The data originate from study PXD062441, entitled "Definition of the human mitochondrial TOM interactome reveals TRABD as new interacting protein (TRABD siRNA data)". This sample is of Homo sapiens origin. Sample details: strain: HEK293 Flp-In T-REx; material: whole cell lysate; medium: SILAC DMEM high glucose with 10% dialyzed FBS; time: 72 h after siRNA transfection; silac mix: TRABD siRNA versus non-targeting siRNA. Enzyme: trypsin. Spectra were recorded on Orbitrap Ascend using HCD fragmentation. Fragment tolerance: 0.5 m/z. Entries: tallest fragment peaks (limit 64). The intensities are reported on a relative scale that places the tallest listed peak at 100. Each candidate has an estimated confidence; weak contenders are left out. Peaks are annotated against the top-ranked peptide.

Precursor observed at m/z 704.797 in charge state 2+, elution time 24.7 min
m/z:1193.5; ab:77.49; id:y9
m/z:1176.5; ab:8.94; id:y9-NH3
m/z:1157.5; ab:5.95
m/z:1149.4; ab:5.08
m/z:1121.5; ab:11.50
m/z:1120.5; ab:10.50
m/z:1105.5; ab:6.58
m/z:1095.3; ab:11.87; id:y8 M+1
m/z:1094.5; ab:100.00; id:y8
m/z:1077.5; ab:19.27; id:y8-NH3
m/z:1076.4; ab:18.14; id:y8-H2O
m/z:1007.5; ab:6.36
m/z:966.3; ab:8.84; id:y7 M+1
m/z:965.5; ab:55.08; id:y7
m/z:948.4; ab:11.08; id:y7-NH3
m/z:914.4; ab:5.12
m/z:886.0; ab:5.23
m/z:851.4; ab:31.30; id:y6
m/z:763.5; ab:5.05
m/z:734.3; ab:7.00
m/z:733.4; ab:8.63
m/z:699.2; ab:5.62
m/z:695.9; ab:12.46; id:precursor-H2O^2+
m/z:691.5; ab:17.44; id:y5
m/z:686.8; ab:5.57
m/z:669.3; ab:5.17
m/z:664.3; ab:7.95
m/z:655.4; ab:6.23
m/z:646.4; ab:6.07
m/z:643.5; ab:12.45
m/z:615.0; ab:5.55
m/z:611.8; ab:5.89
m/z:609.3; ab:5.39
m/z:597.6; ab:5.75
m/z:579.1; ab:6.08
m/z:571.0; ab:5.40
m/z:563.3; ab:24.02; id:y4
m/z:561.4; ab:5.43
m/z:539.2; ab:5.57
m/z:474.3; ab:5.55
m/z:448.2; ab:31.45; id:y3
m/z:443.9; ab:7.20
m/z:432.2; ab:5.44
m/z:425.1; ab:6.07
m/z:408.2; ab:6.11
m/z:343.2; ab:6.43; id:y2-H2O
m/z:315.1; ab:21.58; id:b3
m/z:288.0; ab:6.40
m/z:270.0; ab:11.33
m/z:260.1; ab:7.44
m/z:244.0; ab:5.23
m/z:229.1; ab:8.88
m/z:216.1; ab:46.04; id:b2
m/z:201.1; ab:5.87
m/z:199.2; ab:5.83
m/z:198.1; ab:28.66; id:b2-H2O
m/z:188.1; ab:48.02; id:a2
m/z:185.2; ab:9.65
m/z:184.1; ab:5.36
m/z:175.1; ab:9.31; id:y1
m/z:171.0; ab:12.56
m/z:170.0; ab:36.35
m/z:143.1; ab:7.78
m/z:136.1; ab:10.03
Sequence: (cam)-SAVENC(cam)QDSWR [leaning]
Measured neutral mass: 1407.579 Da